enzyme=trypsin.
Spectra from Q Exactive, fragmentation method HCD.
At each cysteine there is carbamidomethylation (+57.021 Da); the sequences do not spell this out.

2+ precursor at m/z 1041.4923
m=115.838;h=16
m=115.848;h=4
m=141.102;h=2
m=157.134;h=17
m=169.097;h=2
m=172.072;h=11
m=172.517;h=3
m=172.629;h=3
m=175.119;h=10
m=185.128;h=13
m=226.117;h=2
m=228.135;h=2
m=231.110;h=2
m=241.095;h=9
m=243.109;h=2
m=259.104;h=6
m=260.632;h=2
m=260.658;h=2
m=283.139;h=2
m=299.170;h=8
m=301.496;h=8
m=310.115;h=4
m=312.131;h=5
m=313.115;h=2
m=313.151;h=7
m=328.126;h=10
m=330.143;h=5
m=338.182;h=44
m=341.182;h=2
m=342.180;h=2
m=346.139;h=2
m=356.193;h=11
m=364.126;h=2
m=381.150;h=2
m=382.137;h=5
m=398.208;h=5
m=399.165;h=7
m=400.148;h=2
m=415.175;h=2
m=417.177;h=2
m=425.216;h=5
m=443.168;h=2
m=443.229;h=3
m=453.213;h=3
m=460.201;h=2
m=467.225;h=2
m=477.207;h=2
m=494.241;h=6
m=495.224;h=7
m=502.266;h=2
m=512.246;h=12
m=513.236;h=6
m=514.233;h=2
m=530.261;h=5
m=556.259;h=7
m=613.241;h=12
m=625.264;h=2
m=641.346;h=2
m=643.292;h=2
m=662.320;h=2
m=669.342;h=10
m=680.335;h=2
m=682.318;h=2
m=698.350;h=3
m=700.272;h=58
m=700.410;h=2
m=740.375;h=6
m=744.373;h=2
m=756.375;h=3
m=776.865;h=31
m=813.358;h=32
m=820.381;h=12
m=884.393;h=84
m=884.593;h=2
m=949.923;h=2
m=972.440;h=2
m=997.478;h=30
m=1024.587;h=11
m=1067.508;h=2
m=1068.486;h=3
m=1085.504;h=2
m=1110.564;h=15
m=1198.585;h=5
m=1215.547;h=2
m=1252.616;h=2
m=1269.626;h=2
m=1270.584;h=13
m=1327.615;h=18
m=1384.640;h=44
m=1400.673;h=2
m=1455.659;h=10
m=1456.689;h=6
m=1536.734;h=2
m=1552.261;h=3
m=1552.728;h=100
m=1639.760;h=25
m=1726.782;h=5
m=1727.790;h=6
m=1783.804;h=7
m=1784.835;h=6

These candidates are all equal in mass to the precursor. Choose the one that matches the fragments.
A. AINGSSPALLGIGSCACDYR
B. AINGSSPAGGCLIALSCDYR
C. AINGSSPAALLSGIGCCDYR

Chosen: B (AINGSSPAGGCLIALSCDYR). Totals of matched b and y ions: 18 for A, 28 for B and 18 for C.

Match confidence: 0.99
What each peak is:
175.119 → y1
338.182 → y2
453.213 → y3
613.241 → y4
700.272 → y5
813.358 → y6
884.393 → y7
997.478 → y8
1110.564 → y9
1270.584 → y10
1327.615 → y11
1384.640 → y12
1455.659 → y13
1552.728 → y14
776.865 → y14 2+
1639.760 → y15
820.381 → y15 2+
1726.782 → y16
1783.804 → y17
185.128 → b2
299.170 → b3
356.193 → b4
443.229 → b5
530.261 → b6
698.350 → b8
1085.504 → b12
1198.585 → b13
1269.626 → b14
425.216 → b5-H2O
512.246 → b6-H2O
513.236 → b6-NH3
680.335 → b8-H2O
1067.508 → b12-H2O
1068.486 → b12-NH3
1727.790 → b18-NH3
157.134 → a2
502.266 → a6
141.102 → internal PA-CO
169.097 → internal PA
172.072 → internal NG
226.117 → internal PAG
228.135 → internal IN
241.095 → internal NGS-H2O
259.104 → internal NGS
283.139 → internal PAGG
313.151 → internal SPAG
346.139 → internal NGSS
443.168 → internal PAGGC
556.259 → internal PAGGCL